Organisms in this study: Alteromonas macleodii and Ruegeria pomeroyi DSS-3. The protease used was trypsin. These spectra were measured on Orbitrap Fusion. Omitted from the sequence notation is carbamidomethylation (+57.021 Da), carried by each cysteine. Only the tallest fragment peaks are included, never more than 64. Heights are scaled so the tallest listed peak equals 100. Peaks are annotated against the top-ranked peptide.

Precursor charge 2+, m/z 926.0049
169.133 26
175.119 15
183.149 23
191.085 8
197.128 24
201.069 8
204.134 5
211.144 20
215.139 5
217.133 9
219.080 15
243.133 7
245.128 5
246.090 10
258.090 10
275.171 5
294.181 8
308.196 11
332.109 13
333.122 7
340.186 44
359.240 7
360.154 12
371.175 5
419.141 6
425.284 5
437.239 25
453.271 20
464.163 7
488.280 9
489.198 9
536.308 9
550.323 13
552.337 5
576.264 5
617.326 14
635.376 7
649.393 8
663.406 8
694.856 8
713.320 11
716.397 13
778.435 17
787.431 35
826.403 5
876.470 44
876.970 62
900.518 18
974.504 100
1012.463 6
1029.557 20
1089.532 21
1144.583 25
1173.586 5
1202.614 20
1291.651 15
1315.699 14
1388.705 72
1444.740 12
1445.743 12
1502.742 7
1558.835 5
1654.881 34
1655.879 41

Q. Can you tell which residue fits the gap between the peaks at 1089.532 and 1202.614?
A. The gap is 113.082, which matches leucine or isoleucine (L/I), residue mass 113.084.

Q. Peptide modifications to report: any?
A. The answer is no.

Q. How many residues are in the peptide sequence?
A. 17 residues long.

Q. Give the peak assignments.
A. 175.12 = y1; 974.50 = y9; 1089.53 = y10; 1202.61 = y11; 1315.70 = y12; 1444.74 = y13; 1654.88 = y15; 876.47 = y16++; 197.13 = b2; 294.18 = b3; 536.31 = b5; 649.39 = b6; 169.13 = a2; 308.20 = internal PPI; 340.19 = internal PIE; 437.24 = internal PPIE; 453.27 = internal PIEI; 550.32 = internal PPIEI; 663.41 = internal PPIEIL; 876.97 = y16++ M+1; 1445.74 = y13 M+1; 1655.88 = y15 M+1

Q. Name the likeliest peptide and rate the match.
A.
1) VPPIEILDPNFAAEVAR, near certain
Likely also present: MSMNPFDEIAVEEAIR, charge 2, m/z 926.43; its peaks: 219.08 = b2; 359.24 = y3; 464.16 = b4; 488.28 = y4; 617.33 = y5; 716.40 = y6; 787.43 = y7; 900.52 = y8; 1029.56 = y9; 1144.58 = y10; 1291.65 = y11; 1388.71 = y12; 1502.74 = y13